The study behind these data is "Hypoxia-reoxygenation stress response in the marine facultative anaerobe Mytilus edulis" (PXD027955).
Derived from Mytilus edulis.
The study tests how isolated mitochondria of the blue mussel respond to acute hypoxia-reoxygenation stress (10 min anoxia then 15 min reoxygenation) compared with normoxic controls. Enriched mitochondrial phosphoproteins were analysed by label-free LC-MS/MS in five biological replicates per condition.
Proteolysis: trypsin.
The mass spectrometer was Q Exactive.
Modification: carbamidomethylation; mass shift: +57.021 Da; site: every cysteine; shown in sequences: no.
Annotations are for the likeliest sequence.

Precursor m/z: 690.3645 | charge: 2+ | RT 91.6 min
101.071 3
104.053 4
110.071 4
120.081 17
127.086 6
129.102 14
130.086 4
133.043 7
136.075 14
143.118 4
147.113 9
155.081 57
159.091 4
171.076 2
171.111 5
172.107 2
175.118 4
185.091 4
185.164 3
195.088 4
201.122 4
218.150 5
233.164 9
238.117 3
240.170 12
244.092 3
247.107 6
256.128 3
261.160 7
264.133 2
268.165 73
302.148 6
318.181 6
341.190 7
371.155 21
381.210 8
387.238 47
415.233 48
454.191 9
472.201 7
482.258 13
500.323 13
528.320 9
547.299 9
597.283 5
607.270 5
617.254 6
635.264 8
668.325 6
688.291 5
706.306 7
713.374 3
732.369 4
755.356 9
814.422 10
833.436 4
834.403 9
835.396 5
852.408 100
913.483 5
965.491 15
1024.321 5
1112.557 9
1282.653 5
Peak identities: y1 +K at 147.113 | y2 +A at 218.150 | y3 +Y at 381.210 | y4 +T at 482.258 | y5 +D at 597.283 | y6 +A at 668.325 | y7 +S at 755.356 | y8 +P at 852.408 | y9 +I at 965.491 | y10 +F at 1112.557 | y12 +GL at 1282.653 | b2 +PG at 155.081 | b3 +L at 268.165 | b4 +F at 415.233 | b5 +I at 528.320 | y1-H2O at 129.102 | y1-NH3 at 130.086 | y2-NH3 at 201.122 | y8-H2O at 834.403 | a2 at 127.086 | a3 at 240.170 | a4 at 387.238 | a5 at 500.323 | internal GL-CO at 143.118 | internal GL at 171.111 | internal PS at 185.091 | internal LF-CO at 233.164 | internal PSA-H2O at 238.117 | internal PSA at 256.128 | internal LF at 261.160 | internal GLF at 318.181 | internal PSAD at 371.155 | internal PSADT at 472.201 | internal PSADTY at 635.264 | immonium F at 120.081 | immonium Y at 136.075
Peptide: PGLFIPSADTYAK
Reliability: firm
Competing matches: none close
Chemical formula: C65H98N14O19; Calculated mass: 1378.7133 Da; Share of listed intensity explained: 81%; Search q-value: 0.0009; Protein match: Hydroxysteroid dehydrogenase-like protein 1,Very-long-chain 3-oxoacyl-CoA reductase,Very-long-chain 3-oxoacyl-CoA reductase-B,Inactive hydroxysteroid dehydrogenase-like protein 1 (MEDL_39692, A0A8S3T7W0); Residues: 303-315; Protein's organism: Mytilus edulis; Neutral mass: 1378.714 Da; Order taken from the database: none